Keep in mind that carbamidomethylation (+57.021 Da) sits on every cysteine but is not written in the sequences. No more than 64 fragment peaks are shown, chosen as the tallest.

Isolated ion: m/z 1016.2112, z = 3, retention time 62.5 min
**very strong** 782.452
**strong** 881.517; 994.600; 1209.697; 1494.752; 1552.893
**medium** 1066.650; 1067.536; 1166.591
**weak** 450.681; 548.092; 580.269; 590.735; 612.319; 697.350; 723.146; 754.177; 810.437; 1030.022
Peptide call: VSGPAGEVLGAEVGAAEPVFGSALVPATGLAPR (0.90)
Chemical formula: C136H220N36O43
Matched intensity: 89%
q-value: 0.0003
Neutral mass: 3045.612 Da
Residues the ladder does not order: V1-V8, G10-E12, G14-E17, P18-F20, G21-A23, P26-R33
Fragment annotation:
m/z 782.45: y8
m/z 881.52: y9
m/z 994.60: y10
m/z 1209.70: y13
m/z 1552.89: y16
m/z 697.35: b8
m/z 810.44: b9
m/z 1067.54: b12
m/z 1166.59: b13
m/z 1494.75: b17
m/z 580.27: b7-H2O

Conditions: Source species: Clavibacter nebraskensis NCPPB 2581. Sample details: material: bacterial secretome; strain: DOAB232 (weakly aggressive); medium: tomato xylem sap (non-host). The proteins were cleaved with trypsin. The mass spectrometer used for acquisition was Q Exactive.